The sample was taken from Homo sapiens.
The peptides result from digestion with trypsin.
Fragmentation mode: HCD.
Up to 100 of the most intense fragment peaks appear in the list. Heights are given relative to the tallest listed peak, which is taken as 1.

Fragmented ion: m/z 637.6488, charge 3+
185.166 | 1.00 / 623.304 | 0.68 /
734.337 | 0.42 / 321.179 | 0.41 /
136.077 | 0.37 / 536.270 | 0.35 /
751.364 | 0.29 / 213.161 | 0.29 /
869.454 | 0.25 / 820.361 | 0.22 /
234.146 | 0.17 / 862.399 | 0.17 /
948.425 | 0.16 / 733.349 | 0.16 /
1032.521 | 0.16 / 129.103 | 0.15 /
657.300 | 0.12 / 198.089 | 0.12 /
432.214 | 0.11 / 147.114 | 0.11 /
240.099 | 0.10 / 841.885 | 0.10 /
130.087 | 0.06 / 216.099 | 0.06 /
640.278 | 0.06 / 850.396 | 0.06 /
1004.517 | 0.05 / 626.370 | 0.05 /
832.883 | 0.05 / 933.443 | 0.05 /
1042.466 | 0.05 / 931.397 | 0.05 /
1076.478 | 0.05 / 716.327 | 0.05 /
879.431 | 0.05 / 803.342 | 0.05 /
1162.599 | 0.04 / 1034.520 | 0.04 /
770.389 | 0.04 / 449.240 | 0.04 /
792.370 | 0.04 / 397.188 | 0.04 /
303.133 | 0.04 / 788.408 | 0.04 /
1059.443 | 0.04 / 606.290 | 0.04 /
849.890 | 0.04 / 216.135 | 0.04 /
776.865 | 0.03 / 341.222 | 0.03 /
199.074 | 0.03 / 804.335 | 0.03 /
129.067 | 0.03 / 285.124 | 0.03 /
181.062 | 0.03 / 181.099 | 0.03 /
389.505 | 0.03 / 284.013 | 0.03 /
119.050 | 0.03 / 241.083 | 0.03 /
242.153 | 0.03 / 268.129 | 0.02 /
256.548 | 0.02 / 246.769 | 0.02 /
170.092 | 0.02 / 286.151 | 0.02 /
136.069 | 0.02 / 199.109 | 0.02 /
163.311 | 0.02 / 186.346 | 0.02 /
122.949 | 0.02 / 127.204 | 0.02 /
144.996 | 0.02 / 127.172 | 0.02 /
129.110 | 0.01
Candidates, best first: {"VLQERENYQQSSQSSK": "99%"}
Modifications: none; Molecular formula: C78H127N25O31; Theoretical neutral mass: 1909.9130 Da; Precursor error: +6.1 ppm; Share of listed intensity explained: 75%; Protein: BBSome complex member BBS7 (BBS7, Q8IWZ6); Protein positions: 356-371; Protein's organism: Homo sapiens; Order not fixed by the main ion series: V1-L2, E4-R5, E6-N7
Annotated peaks:
  129.10 y1-H2O
  130.09 y1-NH3
  136.08 Y immonium
  147.11 y1
  185.17 a2
  198.09 QS-H2O internal
  213.16 b2
  216.10 QS internal
  216.14 y2-H2O
  234.15 y2
  242.15 LQ internal
  285.12 QSS-H2O internal
  286.15 ER internal
  303.13 QSS internal
  321.18 y3
  341.22 b3
  432.21 y4-NH3
  449.24 y4
  536.27 y5
  623.30 y6
  626.37 b5
  733.35 y7-H2O
  734.34 y7-NH3
  751.36 y7
  776.87 y13-H2O++
  849.89 y14++
  850.40 y14++ iso1
  862.40 y8-NH3
  869.45 b7
  879.43 y8
  1004.52 a8
  1032.52 b8